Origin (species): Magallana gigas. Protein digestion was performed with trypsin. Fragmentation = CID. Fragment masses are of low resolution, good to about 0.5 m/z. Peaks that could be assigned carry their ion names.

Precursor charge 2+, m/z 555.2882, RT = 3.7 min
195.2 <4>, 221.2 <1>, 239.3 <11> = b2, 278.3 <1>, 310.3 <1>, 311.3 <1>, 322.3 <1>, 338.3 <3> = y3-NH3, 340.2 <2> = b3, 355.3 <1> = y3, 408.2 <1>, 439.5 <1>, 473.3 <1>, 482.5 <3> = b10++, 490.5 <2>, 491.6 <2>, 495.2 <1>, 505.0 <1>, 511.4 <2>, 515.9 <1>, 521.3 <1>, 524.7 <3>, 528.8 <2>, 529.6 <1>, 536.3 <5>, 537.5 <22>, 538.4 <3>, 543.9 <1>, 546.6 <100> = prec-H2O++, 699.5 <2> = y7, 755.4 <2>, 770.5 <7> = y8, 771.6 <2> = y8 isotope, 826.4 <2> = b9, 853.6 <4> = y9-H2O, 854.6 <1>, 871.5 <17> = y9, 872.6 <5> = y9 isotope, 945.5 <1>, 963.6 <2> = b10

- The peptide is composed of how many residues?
  11 residues in total.

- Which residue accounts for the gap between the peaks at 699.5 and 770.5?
  A gap of 71.0 fits alanine (A), residue mass 71.0.

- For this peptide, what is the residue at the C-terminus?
  K (lysine).

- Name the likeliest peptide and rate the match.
  THTATSGVAHK, 0.99

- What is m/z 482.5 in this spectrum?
  m/z 482.5 is labelled b10++, which refers to the first 10 residues (THTATSGVAH), charge 2+.

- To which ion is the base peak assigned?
  The peak at m/z 546.6 comes from prec-H2O++, that is, the whole peptide after loss of water.